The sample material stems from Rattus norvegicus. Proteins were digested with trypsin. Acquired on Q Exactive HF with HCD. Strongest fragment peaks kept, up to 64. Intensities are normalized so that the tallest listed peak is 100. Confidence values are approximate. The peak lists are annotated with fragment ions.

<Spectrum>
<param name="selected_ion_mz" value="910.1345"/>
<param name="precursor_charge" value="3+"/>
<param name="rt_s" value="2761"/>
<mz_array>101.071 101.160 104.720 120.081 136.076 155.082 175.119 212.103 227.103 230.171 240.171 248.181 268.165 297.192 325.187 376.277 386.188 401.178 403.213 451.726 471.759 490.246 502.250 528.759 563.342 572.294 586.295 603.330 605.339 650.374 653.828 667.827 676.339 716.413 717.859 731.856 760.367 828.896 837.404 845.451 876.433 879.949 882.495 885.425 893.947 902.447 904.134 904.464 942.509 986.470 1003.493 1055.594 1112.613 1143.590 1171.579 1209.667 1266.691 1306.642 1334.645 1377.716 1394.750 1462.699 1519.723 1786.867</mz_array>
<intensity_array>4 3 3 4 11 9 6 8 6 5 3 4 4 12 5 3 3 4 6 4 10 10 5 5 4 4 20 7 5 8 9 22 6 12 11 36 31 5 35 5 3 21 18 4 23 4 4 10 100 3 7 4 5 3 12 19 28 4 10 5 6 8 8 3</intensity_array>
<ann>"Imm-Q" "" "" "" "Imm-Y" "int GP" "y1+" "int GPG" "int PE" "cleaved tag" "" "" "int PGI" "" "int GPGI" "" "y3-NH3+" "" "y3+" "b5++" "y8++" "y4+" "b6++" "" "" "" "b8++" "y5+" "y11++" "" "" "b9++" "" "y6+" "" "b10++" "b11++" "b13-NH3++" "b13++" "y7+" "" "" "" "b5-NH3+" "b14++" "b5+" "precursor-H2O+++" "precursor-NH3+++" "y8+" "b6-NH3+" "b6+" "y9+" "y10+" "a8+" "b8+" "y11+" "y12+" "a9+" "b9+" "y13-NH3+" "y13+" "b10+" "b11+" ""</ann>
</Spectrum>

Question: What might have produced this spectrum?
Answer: [TMT6plex]-EREEETPAYQGPGIPELLSPMR
Confidence in the match: 99%

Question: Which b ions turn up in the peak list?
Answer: b5, b6, b8, b9, b10, b11, b13 and b14.

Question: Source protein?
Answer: Protein OS-9 (Os9, Q5RKH6), residues 85 to 106.

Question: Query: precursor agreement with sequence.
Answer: The calculated m/z is 910.1320, so the error is +2.8 ppm.

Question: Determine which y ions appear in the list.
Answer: y1, y3, y4, y5, y6, y7, y8, y9, y10, y11, y12 and y13.